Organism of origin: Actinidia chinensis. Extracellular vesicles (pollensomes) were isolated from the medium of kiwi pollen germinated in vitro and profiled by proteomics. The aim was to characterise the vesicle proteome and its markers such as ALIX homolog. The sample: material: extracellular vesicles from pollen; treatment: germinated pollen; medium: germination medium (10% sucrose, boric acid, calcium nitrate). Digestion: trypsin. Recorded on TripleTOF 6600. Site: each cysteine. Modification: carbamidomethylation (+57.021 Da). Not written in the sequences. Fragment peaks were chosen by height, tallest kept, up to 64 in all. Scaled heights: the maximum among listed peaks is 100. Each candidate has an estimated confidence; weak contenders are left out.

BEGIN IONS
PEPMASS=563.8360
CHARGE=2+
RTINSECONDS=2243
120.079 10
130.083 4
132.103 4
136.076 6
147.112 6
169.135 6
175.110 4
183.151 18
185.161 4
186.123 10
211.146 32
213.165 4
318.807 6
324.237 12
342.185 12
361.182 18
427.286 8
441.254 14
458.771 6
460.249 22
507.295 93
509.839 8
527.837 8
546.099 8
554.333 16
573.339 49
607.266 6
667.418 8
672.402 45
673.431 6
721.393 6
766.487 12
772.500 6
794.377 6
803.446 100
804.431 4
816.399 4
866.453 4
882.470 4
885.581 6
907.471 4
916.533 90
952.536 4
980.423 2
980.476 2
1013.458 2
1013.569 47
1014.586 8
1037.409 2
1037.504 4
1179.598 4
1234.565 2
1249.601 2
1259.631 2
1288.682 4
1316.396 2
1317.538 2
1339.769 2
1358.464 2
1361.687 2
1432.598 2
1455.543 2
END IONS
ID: IPLMVIVGER
Est. probability: 0.99
Runners-up: none close
Formula: C51H91N13O13S; Calculated mass: 1125.6580 Da; Mass error: -0.5 ppm; Intensity explained: 74%; Backbone bonds with an ion: 8 of 9
Annotated peaks:
183.151: a2
211.146: b2
342.185: int. PLM
361.182: y3
441.254: int. PLMV
458.771: y8^2
460.249: y4
507.295: y9^2
554.333: b5
573.339: y5
667.418: b6
672.402: y6
766.487: b7
803.446: y7
916.533: y8
952.536: b9
1013.569: y9